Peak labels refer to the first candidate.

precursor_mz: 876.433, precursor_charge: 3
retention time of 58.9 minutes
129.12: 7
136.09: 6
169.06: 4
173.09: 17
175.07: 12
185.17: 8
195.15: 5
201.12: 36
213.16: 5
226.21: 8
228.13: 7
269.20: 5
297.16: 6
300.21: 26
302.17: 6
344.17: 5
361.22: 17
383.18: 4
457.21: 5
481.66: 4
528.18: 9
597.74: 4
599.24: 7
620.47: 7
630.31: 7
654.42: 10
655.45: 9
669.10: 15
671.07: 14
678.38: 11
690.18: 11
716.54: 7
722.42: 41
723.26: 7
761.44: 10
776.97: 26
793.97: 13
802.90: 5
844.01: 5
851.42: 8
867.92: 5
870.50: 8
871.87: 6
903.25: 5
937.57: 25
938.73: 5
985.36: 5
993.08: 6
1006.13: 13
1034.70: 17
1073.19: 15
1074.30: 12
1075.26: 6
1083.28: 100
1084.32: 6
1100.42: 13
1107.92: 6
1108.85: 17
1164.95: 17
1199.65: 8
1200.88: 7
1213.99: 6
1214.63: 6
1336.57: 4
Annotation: {"136.09": "Y immonium", "173.09": "a2", "175.07": "y1", "201.12": "b2", "300.21": "b3", "344.17": "y2-NH3", "361.22": "y2", "599.24": "b6-H2O", "671.07": "y18(3+)", "690.18": "y19(3+) or b20(3+)", "722.42": "y20(3+)", "761.44": "y6", "776.97": "y21(3+)", "793.97": "y14(2+)", "851.42": "y15(2+)", "870.50": "p-H2O(3+)", "937.57": "y17(2+)", "1006.13": "y18(2+)", "1034.70": "y19(2+)", "1083.28": "y20(2+)", "1164.95": "y21(2+)", "1214.63": "y10"}
Best hit: TVVYPGHGDDTTLGAERPSLAEWR
Chance of being right: 0.99
Modifications: none
Chemical formula: C115H175N33O38
Cleavages seen: 12 of 23
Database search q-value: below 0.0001
Order not fixed by the main ion series: T1-V2, G8-D9, T11-G14, A15-P18, S19-E22

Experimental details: Source organism: Mycolicibacterium smegmatis. Sample conditions: material: whole cells; medium: Middlebrook 7H9; time: mid-exponential phase (OD600 0.8); genotype: nagA deletion mutant. Proteins were subjected to digestion with trypsin. Run on Orbitrap Fusion. Fragment m/z values are accurate only to about 0.5.